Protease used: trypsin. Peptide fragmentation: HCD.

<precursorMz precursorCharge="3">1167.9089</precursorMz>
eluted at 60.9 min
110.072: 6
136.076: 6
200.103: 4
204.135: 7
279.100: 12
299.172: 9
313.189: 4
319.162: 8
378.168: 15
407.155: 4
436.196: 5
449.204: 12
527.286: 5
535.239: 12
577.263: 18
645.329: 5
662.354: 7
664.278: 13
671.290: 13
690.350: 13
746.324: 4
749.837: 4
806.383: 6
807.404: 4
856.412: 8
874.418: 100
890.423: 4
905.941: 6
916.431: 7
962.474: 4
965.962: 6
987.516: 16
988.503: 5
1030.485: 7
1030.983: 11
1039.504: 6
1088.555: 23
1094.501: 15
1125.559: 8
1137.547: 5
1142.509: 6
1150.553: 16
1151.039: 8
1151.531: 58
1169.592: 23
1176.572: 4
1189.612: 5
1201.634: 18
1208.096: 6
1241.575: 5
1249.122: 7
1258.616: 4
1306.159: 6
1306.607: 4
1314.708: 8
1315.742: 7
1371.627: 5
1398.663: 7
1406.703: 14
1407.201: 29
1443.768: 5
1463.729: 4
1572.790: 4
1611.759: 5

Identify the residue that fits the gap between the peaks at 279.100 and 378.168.
A difference of 99.068 is observed; it matches valine (V), residue mass 99.068.

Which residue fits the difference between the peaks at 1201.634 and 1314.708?
gap=113.074; residue=leucine or isoleucine (L/I); residue mass=113.084

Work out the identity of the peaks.
204.135	y2 +GK
319.162	y3 +D
535.239	y5 +SE
664.278	y6 +E
987.516	y9 +IPI
1088.555	y10 +T
1201.634	y11 +I
1314.708	y12 +I
1406.703	y25 2+
279.100	b2 +YD
378.168	b3 +V
449.204	b4 +A
577.263	b5 +Q
690.350	b6 +L
874.418	b8 +PS
1125.559	b10 +NH
916.431	b16 2+
965.962	b17 2+ +V
1030.485	b18 2+ +E
1094.501	b19 2+ +Q
1151.039	b20 2+ +I
856.412	b8-H2O
1142.509	b20-NH3 2+
1249.122	b22-H2O 2+
1306.159	b23-NH3 2+
662.354	a6
200.103	internal-AQ
299.172	internal-VAQ
313.189	internal-AQL
436.196	internal-PSNH
671.290	internal-PIESED
110.072	imm. H
136.076	imm. Y
1030.983	b18 2+ 13C
1407.201	y25 2+ 13C

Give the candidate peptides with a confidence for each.
YDVAQLPSNHPIEDDHVEQIITIPIESEDGK
Probability: 99%
Not ruled out: n/a

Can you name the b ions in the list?
b2, b3, b4, b5, b6, b8, b10, b16, b17, b18, b19 and b20.

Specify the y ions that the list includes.
y2, y3, y5, y6, y9, y10, y11, y12 and y25.

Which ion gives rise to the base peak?
m/z 874.418 corresponds to b8, i.e. the first 8 residues (YDVAQLPS), charge 1+.